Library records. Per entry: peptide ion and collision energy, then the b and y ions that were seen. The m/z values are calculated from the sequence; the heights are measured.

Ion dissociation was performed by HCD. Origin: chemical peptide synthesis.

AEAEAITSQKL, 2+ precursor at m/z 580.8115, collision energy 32
132.102 1 y1
201.087 100 b2
260.197 20 y2
272.124 46 b3
388.255 6 y3
401.167 11 b4
472.204 9 b5
475.287 21 y4
576.335 47 y5
585.288 2 b6
686.336 1 b7
689.419 26 y6
760.456 39 y7
889.499 20 y8
960.536 45 y9
1089.579 3 y10

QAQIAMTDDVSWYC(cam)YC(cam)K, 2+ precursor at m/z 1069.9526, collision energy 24
328.162 64 b3
441.246 34 b4
512.283 65 b5
630.237 67 y4
643.323 27 b6
793.301 35 y5
1066.412 100 y7
1280.507 22 y9
1395.534 32 y10
1496.582 62 y11
1627.623 24 y12
1698.660 27 y13

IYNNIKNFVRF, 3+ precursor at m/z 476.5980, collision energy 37
166.086 14 y1
277.155 4 b2
322.187 15 y2
391.198 2 b3
405.735 9 y6(2+)
421.256 20 y3
505.241 4 b4
519.298 8 y8(2+)
568.324 32 y4
576.320 16 y9(2+)
657.851 15 y10(2+)
682.367 92 y5
810.462 100 y6
923.546 25 y7
1037.589 23 y8
1151.632 5 y9

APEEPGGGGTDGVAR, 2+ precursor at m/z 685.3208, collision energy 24
169.097 10 b2
175.119 2 y1
246.156 3 y2
298.140 12 b3
345.224 1 y3
402.246 9 y4
423.707 1 y10(2+)
427.182 66 b4
472.233 35 y11(2+)
517.273 1 y5
524.235 2 b5
536.755 5 y12(2+)
581.257 2 b6
601.276 3 y13(2+)
618.321 1 y6
638.278 2 b7
649.802 33 y14(2+)
675.342 3 y7
695.299 1 b8
732.363 4 y8
752.321 1 b9
789.385 4 y9
846.406 7 y10
853.369 1 b10
943.459 100 y11
968.396 4 b11
1072.502 8 y12
1124.485 1 b13
1195.523 1 b14
1201.544 7 y13
1298.597 1 y14

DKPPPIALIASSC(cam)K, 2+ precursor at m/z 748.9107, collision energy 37
147.113 12 y1
244.129 3 b2
307.143 16 y2
341.182 6 b3
394.175 9 y3
481.208 11 y4
530.297 11 y10(2+)
552.245 20 y5
578.823 100 y11(2+)
627.350 15 y12(2+)
665.329 18 y6
778.413 13 y7
849.450 30 y8
962.534 11 y9
1059.587 50 y10
1156.639 33 y11
1253.692 9 y12

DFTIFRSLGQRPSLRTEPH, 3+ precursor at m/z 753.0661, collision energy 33
156.077 25 y1
253.130 5 y2
263.103 2 b2
364.150 2 b3
468.749 1 y8(2+)
639.339 1 y11(2+)
661.354 3 b11(2+)
695.881 1 y12(2+)
739.397 2 y13(2+)
752.405 3 y6
753.397 100 b13(2+)
936.490 2 y8
980.520 2 b8

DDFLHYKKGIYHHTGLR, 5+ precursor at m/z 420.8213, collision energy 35
175.119 100 y1
195.115 5 y5(3+)
231.061 4 b2
288.203 14 y2
292.169 21 y5(2+)
345.224 21 y3
360.699 14 y6(2+)
394.556 4 y10(3+)
437.254 5 y11(3+)
442.230 8 y7(2+)
446.272 33 y4
491.609 6 y12(3+)
527.283 17 y9(2+)
537.295 20 y13(3+)
574.990 4 y14(3+)
583.331 26 y5
591.331 8 y10(2+)
655.378 9 y11(2+)
720.390 5 y6